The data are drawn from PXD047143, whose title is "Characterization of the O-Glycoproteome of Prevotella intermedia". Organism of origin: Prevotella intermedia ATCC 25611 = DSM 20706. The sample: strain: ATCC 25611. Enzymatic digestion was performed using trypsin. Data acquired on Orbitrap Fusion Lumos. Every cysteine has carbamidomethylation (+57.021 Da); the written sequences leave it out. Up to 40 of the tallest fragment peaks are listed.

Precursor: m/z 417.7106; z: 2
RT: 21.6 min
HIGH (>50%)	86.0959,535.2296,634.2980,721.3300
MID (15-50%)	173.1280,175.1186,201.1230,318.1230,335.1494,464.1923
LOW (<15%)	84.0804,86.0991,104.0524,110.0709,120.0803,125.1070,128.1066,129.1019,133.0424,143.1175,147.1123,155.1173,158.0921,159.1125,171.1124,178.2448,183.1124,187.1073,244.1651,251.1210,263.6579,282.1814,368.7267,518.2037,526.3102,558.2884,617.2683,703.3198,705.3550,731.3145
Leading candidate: LSVAECR (prob. 99%)
Mods: only the fixed ones
Theoretical neutral mass: 833.4065 Da
Order taken from the database: none
Peak assignments: imm L/I = 86.0959 | imm C(cam) = 133.0424 | internal VA-CO = 143.1175 | y1-NH3 = 158.0921 | internal SV-CO = 159.1125 | internal VA = 171.1124 | a2 = 173.1280 | y1 = 175.1186 | b2-H2O = 183.1124 | internal SV = 187.1073 | b2 = 201.1230 | b3-H2O = 282.1814 | y2-NH3 = 318.1230 | y2 = 335.1494 | y3 = 464.1923 | y4-NH3 = 518.2037 | y4 = 535.2296 | y5-NH3 = 617.2683 | y5 = 634.2980 | y6-H2O = 703.3198 | y6 = 721.3300